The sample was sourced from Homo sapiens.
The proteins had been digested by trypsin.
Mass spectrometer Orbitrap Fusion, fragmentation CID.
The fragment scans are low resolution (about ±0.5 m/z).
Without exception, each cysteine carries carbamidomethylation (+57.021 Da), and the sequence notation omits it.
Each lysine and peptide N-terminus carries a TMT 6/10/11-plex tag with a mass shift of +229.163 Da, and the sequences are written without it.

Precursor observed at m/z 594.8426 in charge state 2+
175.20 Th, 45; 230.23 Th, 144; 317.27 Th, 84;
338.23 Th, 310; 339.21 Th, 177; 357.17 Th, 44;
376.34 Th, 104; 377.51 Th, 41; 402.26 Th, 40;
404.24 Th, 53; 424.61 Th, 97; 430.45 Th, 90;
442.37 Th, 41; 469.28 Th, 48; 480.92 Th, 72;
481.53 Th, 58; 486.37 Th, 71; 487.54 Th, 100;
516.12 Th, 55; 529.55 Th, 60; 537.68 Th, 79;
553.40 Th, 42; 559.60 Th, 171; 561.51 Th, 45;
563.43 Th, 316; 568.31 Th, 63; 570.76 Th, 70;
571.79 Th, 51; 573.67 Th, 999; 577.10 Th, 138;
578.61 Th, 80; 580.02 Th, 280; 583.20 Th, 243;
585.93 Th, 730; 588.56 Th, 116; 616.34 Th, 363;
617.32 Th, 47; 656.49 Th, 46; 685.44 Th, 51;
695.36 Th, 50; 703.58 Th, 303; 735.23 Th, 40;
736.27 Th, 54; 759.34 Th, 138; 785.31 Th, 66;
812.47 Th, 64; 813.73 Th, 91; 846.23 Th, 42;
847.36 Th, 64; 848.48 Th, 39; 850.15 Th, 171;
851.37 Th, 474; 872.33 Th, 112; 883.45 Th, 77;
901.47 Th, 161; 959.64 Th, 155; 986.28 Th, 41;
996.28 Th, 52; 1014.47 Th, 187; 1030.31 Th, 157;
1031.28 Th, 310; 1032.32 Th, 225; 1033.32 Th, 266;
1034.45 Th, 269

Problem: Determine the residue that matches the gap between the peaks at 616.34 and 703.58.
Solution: The residue mass of serine (S) is 87.03, which matches the gap of 87.24.

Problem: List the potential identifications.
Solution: SLGESPTLR
Probability correct: 0.99

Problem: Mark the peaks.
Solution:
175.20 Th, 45 [y1]; 230.23 Th, 144 [unknown]; 317.27 Th, 84 [b1];
338.23 Th, 310 [unknown]; 339.21 Th, 177 [unknown]; 357.17 Th, 44 [unknown];
376.34 Th, 104 [unknown]; 377.51 Th, 41 [unknown]; 402.26 Th, 40 [a2];
404.24 Th, 53 [unknown]; 424.61 Th, 97 [unknown]; 430.45 Th, 90 [b2];
442.37 Th, 41 [unknown]; 469.28 Th, 48 [unknown]; 480.92 Th, 72 [unknown];
481.53 Th, 58 [unknown]; 486.37 Th, 71 [y4]; 487.54 Th, 100 [b3];
516.12 Th, 55 [unknown]; 529.55 Th, 60 [unknown]; 537.68 Th, 79 [unknown];
553.40 Th, 42 [unknown]; 559.60 Th, 171 [unknown]; 561.51 Th, 45 [unknown];
563.43 Th, 316 [unknown]; 568.31 Th, 63 [unknown]; 570.76 Th, 70 [unknown];
571.79 Th, 51 [unknown]; 573.67 Th, 999 [y5]; 577.10 Th, 138 [unknown];
578.61 Th, 80 [unknown]; 580.02 Th, 280 [unknown]; 583.20 Th, 243 [unknown];
585.93 Th, 730 [prec-H2O²⁺]; 588.56 Th, 116 [unknown]; 616.34 Th, 363 [b4];
617.32 Th, 47 [b4 isotope]; 656.49 Th, 46 [unknown]; 685.44 Th, 51 [unknown];
695.36 Th, 50 [unknown]; 703.58 Th, 303 [b5]; 735.23 Th, 40 [unknown];
736.27 Th, 54 [unknown]; 759.34 Th, 138 [y7]; 785.31 Th, 66 [unknown];
812.47 Th, 64 [unknown]; 813.73 Th, 91 [unknown]; 846.23 Th, 42 [unknown];
847.36 Th, 64 [unknown]; 848.48 Th, 39 [unknown]; 850.15 Th, 171 [unknown];
851.37 Th, 474 [unknown]; 872.33 Th, 112 [y8]; 883.45 Th, 77 [b7-H2O];
901.47 Th, 161 [b7]; 959.64 Th, 155 [unknown]; 986.28 Th, 41 [unknown];
996.28 Th, 52 [unknown]; 1014.47 Th, 187 [b8]; 1030.31 Th, 157 [unknown];
1031.28 Th, 310 [unknown]; 1032.32 Th, 225 [unknown]; 1033.32 Th, 266 [unknown];
1034.45 Th, 269 [unknown]

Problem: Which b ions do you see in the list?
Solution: b1, b2, b3, b4, b5, b7 and b8.

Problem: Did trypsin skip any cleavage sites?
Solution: It has none.

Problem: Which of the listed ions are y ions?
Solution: y1, y4, y5, y7 and y8.

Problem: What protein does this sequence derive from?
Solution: Semaphorin-6A (SEMA6A, Q9H2E6), residues 200 to 208.